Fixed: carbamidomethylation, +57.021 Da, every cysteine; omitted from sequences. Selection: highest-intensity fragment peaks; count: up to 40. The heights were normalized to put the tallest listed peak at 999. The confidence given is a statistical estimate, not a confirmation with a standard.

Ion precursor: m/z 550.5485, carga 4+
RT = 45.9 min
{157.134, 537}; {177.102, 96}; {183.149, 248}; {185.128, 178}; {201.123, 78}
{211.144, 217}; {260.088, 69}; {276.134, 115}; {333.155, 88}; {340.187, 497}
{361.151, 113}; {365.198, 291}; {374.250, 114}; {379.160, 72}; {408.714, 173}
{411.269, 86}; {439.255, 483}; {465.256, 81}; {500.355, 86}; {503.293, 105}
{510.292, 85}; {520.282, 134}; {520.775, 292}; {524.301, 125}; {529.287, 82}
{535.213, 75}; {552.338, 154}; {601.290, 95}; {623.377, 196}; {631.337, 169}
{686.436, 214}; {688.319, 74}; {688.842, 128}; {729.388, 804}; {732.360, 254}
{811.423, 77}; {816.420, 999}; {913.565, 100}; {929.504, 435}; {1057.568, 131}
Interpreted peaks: 374.250 (y3) | 503.293 (y4) | 729.388 (y6) | 365.198 (y6(2+)) | 816.420 (y7) | 408.714 (y7(2+)) | 929.504 (y8) | 465.256 (y8(2+)) | 1057.568 (y9) | 529.287 (y9(2+)) | 688.842 (y12(2+)) | 732.360 (y13(2+)) | 185.128 (b2) | 623.377 (b6) | 520.282 (y9-18(2+)) | 520.775 (y9-17(2+)) | 157.134 (a2) | 183.149 (LP-28 internal) | 201.123 (IS internal) | 211.144 (LP internal) | 260.088 (SN[+0.9840]G internal) | 276.134 (FQ internal) | 333.155 (GFQ internal) | 340.187 (PLE internal) | 439.255 (PLEV internal) | 552.338 (PLEVI internal)
Interpretation: ALPLEVISN[+0.9840]GFQISPEEARK
P(correct): 98%
Mods: deamidation on N9
Calculated monoisotopic mass: 2198.1583 Da
Intensity explained: 82%
Bonds covered: 10 of 19
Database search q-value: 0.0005
Measured neutral mass: 2198.165 Da
Residues the ladder does not order: A1-L2, P3-V6, N9-F11, P15-E16, A18-K20

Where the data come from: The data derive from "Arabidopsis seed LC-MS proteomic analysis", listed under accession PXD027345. Organism: Arabidopsis thaliana. Sample conditions: strain: Columbia-0; material: germinating seeds; genotype: wild type; extract: total protein, chloroform/methanol precipitation, tryptic digest. Enzymatic digestion was performed using trypsin. Fragment spectra were generated by HCD and measured on Q Exactive HF.